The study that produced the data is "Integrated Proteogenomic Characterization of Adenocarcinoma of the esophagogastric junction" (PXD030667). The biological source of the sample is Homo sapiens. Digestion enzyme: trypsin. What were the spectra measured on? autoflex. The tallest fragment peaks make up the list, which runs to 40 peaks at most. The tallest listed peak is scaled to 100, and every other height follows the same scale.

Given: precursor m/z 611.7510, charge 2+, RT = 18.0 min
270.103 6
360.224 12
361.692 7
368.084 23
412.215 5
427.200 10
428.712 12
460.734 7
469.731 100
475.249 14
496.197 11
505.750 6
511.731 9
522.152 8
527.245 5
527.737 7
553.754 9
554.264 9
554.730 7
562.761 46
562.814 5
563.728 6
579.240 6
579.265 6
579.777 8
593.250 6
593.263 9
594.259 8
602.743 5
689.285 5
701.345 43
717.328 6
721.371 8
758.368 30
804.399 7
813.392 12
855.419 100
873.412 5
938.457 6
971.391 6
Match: ADT(ph)PGPEDGGVK
Estimated confidence: very high, 99%
Lower-ranked matches: -
PTMs: phosphorylation on T3
Calculated monoisotopic mass: 1221.4915 Da
Error: -3.3 ppm
Intensity explained: 64%
Bond coverage: 5 of 11
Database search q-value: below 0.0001
Protein's organism: Homo sapiens
Precursor neutral mass: 1221.487 Da
Peaks accounted for: y(4) (360.22); y(5) (475.25); y(7) (701.35); y(8) (758.37); y(9) (855.42); b(3) (368.08); y(10)-H3PO4 (938.46); y(10)-H3PO4²⁺ (469.73); y(11)-H3PO4²⁺ (527.25); p-H3PO4²⁺ (562.76); p-H2O²⁺ (602.74)